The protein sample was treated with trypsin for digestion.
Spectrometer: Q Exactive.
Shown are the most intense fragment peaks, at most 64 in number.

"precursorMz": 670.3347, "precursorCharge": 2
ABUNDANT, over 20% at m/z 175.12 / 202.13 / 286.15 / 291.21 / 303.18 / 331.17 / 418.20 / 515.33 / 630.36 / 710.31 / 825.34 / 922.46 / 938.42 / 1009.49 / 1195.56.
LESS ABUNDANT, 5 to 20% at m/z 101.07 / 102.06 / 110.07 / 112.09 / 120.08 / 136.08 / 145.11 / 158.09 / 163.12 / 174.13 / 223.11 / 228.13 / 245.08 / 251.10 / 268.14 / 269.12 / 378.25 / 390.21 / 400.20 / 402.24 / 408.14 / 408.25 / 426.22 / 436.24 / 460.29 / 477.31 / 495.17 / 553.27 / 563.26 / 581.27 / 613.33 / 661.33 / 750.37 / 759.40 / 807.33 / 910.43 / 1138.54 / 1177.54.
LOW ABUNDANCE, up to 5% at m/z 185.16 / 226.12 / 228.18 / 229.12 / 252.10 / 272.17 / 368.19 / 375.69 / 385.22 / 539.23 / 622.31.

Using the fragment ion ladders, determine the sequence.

Neutral precursor mass: 1338.655 Da, from m/z 670.3347 at charge 2+.

Here is the y series, read from the C-terminus and starting from water plus a proton (19.018):
y1 175.12: +156.10 = R
y2 303.18: +128.06 = Q
y3 402.24: +99.06 = V
y4 515.33: +113.09 = L/I
y5 630.36: +115.03 = D
y6 759.40: +129.04 = E
y7 922.46: +163.06 = Y
y8 1009.49: +87.03 = S
y9 1138.54: +129.05 = E
Gap from the last y ion to MH+: 201.12 = G with the terminal +144.10

Starting from a proton (1.007), the b series reads from the N-terminus:
b1 202.13: +201.12 = G with the terminal +144.10
b2 331.17: +129.04 = E
b3 418.20: +87.03 = S
b4 581.27: +163.07 = Y
b5 710.31: +129.04 = E
b6 825.34: +115.03 = D
b7 938.42: +113.08 = L/I
Spacing between the final b ion and MH+ minus water: 383.23 = unidentified residues

(itraq4)-GESYEDLVQR matches; calculated mass 1338.654 Da. Telling L from I takes more than these masses.

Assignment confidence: high, 99%
Labelled peaks: imm. Q = 101.07, imm. E = 102.06, imm. R-NH3 = 112.09, imm. Y = 136.08, whole tag = 145.11, y1-NH3 = 158.09, a1 = 174.13, y1 = 175.12, b1 = 202.13, internal SY-CO = 223.11, internal VQ = 228.13, internal DL = 229.12, internal ED = 245.08, internal SY = 251.10, y2-NH3 = 286.15, y2 = 303.18, b2 = 331.17, y3-NH3 = 385.22, a3 = 390.21, b3-H2O = 400.20, y3 = 402.24, internal YED = 408.14, b3 = 418.20, internal SYED = 495.17, y4 = 515.33, a4 = 553.27, b4-H2O = 563.26, b4 = 581.27, y5-NH3 = 613.33, y5 = 630.36, prec-H2O^2 = 661.33, b5 = 710.31, y6 = 759.40, b6-H2O = 807.33, b6 = 825.34, a7 = 910.43, y7 = 922.46, b7 = 938.42, y8 = 1009.49, y9 = 1138.54